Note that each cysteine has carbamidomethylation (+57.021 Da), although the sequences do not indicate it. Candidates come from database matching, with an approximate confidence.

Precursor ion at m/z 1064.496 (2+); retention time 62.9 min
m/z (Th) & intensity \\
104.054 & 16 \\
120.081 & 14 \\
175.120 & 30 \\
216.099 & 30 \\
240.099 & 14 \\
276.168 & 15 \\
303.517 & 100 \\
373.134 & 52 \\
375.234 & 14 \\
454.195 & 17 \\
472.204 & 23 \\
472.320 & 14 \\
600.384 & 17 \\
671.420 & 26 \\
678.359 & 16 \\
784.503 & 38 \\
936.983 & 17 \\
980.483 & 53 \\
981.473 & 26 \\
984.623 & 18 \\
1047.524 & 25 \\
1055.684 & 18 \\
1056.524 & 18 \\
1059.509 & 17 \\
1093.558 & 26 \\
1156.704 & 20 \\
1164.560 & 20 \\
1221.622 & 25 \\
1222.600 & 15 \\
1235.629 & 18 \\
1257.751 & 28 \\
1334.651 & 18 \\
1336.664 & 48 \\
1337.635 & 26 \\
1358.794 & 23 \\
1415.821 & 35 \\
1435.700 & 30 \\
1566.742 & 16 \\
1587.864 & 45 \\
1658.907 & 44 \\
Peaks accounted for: {"175.120": "y1 +R", "276.168": "y2 +T", "375.234": "y3 +V", "980.483": "y9", "1093.558": "y10 +L", "1221.622": "y11 +Q", "1336.664": "y12 +D", "1435.700": "y13 +V", "1566.742": "y14 +M", "216.099": "b2 +NT", "104.054": "imm(M)", "120.081": "imm(F)"}
Candidate sequences:
1. NTMNTMVDQLGNFASEVTR	99%
Mods: none; Calculated monoisotopic mass: 2126.9725 Da; Matched intensity: 30%; From protein: histidine kinase (KB449_13780, A0ABT6TGS6); Residues: 698-716; Measured neutral mass: 2126.977 Da

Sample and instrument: In terms of species, the sample is from Cohnella sp. Sample details: strain: 56 VKM B-36720; genome: JAZDQE000000000; material: culture supernatant (secretome); extract: in-gel tryptic digest. For digestion, trypsin was used. Data were collected with HCD fragmentation on Q Exactive HF.